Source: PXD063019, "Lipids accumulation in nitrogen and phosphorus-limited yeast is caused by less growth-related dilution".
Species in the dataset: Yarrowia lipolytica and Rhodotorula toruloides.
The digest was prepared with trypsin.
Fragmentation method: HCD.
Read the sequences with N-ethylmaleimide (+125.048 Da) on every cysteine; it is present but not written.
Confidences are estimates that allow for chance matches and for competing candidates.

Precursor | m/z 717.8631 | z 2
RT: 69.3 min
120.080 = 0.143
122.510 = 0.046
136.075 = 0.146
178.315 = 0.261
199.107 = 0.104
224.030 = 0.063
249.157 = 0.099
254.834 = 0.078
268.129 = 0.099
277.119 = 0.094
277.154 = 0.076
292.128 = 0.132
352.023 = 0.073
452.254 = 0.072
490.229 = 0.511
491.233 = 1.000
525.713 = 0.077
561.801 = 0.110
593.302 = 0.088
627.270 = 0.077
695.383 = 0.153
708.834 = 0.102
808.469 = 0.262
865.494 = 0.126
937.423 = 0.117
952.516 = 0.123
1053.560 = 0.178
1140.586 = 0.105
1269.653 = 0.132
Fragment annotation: {"627.270": "y_6", "695.383": "b_7", "808.469": "b_8 +L", "865.494": "b_9 +G", "952.516": "b_10 +S", "1053.560": "b_11 +T", "1140.586": "b_12 +S", "1269.653": "b_13 +E", "277.119": "y_2-H2O", "561.801": "b_12-H2O²⁺", "120.080": "immonium F"}
Match: DRPVGGLLGSTSEF
P(correct): 99%
Mods: none
Elemental formula: C62H99N17O22
Calculated monoisotopic mass: 1433.7151 Da
Precursor mass error: -2.4 ppm
Intensity explained: 32%
Observed mass: 1433.712 Da